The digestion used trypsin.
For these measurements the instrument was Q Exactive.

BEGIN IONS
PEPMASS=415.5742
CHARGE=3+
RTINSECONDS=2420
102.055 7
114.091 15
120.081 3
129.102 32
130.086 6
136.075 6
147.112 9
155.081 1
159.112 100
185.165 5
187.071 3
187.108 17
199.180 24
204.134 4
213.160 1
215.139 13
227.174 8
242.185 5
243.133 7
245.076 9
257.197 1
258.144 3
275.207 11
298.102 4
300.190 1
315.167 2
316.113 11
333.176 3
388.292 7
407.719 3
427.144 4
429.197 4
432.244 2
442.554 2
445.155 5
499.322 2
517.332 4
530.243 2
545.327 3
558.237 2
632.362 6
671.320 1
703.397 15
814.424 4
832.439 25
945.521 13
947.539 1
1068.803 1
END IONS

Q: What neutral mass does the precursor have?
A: The neutral mass is 1243.701 Da, from (m/z − 1.00728) × 3.

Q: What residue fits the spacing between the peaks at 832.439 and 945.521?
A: Subtraction gives 113.082, which matches the residue mass of leucine or isoleucine (L/I) (113.084).

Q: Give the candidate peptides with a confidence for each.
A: SVILEADELKK (confidence 0.99)

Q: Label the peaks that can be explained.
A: 147.11 = y1 +K, 275.21 = y2 +K, 388.29 = y3 +L, 517.33 = y4 +E, 632.36 = y5 +D, 703.40 = y6 +A, 832.44 = y7 +E, 945.52 = y8 +L, 187.11 = b2 +SV, 300.19 = b3 +I, 129.10 = y1-H2O, 130.09 = y1-NH3, 257.20 = y2-H2O, 499.32 = y4-H2O, 814.42 = y7-H2O, 407.72 = y7-H2O^2, 159.11 = a2, 185.17 = int. VI-CO, 187.07 = int. AD, 199.18 = int. IL-CO, 213.16 = int. VI, 215.14 = int. LE-CO, 227.17 = int. IL, 242.19 = int. LK, 243.13 = int. LE, 245.08 = int. DE, 298.10 = int. EAD-H2O, 316.11 = int. EAD, 429.20 = int. LEAD, 445.16 = int. EADE, 102.06 = imm. E

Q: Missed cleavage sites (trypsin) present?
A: Yes, 1: after K10.

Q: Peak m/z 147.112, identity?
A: It is y1 at m/z 147.112: the last residue (K), charge 1+.

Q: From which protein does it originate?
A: ABC transporter domain-containing protein (HMPREF9195_02173, A0AA87TDZ1, Treponema medium), residues 2 to 12.

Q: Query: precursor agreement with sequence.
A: Compared with the calculated m/z (415.5747), the error amounts to -1.3 ppm.